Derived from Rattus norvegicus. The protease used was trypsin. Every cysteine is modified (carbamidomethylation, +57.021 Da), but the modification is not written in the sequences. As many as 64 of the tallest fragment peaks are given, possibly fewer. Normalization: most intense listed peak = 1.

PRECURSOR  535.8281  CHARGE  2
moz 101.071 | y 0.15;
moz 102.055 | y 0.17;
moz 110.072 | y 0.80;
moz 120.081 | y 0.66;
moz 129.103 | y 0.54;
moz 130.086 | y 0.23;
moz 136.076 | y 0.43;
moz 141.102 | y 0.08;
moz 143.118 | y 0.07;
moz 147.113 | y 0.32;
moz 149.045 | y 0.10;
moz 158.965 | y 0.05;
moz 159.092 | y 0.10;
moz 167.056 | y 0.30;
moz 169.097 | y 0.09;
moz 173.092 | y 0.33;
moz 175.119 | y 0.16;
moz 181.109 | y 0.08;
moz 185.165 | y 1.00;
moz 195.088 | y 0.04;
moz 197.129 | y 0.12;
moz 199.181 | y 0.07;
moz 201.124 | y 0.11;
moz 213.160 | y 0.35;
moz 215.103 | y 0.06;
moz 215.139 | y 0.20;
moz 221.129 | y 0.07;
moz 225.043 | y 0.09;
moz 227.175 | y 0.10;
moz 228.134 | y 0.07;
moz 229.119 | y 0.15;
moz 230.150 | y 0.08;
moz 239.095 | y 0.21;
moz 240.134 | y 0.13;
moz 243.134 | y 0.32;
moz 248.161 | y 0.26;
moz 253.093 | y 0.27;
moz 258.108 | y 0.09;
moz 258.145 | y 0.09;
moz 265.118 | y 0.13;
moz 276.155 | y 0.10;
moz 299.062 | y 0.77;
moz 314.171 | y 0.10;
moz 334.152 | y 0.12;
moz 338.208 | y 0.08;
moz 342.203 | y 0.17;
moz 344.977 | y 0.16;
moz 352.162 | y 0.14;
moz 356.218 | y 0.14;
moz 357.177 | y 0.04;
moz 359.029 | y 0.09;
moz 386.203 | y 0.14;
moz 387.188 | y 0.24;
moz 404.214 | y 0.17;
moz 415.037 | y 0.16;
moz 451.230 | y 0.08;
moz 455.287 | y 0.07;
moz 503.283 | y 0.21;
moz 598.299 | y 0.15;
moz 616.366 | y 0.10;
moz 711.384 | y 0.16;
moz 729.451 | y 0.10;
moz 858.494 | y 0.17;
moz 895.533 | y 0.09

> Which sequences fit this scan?
IVQ[Deamidated]LLVQEK, firm

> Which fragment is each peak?
101.071 imm(Q), 102.055 imm(E), 129.103 y1-H2O, 130.086 y1-NH3, 147.113 y1, 185.165 a2, 213.160 b2, 258.145 y2-H2O, 276.155 y2, 342.203 b3, 356.218 int(Q[Deamidated]LL), 357.177 int(VQE), 386.203 y3-H2O, 387.188 y3-NH3, 404.214 y3, 455.287 b4, 503.283 y4, 616.366 y5, 729.451 y6, 858.494 y7

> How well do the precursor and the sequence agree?
Theory gives m/z 535.8264; the error is then +3.1 ppm.

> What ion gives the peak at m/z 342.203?
The ion b3 accounts for m/z 342.203: the first 3 residues (IVQ), charge 1+.

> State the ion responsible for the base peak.
m/z 185.165 is a2: the first 2 residues (IV), charge 1+, minus CO.

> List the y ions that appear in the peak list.
y1, y2, y3, y4, y5, y6 and y7.